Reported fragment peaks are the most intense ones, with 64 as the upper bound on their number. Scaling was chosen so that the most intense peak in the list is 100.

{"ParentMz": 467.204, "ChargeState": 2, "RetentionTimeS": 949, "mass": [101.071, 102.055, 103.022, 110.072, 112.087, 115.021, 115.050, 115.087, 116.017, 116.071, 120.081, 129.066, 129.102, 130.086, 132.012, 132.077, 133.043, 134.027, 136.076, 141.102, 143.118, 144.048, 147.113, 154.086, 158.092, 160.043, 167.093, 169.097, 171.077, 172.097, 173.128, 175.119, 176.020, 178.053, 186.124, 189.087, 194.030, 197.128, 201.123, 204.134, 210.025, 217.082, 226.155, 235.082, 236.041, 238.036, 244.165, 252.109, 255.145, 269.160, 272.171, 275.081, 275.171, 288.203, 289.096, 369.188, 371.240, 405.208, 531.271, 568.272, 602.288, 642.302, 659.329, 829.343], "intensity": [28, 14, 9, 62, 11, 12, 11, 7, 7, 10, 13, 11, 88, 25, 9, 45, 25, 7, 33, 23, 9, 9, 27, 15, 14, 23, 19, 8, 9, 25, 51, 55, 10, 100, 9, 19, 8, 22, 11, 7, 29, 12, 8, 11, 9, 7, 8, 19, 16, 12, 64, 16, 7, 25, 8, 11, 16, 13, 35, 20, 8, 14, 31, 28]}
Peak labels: [(272.171, "y_2"), (175.119, "y_1"), (531.271, "y_4"), (659.329, "y_5"), (101.071, "immonium Q"), (133.043, "immonium C(cam)"), (371.240, "y_3"), (255.145, "y_2-NH3"), (275.081, "b_2"), (642.302, "y_5-NH3"), (158.092, "y_1-NH3"), (112.087, "immonium R-NH3")]
Peptide call: NC[+57.0215]QC[+57.0215]VPR
Reliability: 99%
Calculated mass: 932.3957 Da; Explained intensity: 24%; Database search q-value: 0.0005; Measured neutral mass: 932.393 Da

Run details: Source species: Macrostomum lignano. Sample details: strain: DV1; material: adhesive footprints. Cleaved with trypsin. The instrument in this experiment was Q Exactive; ions were fragmented by HCD.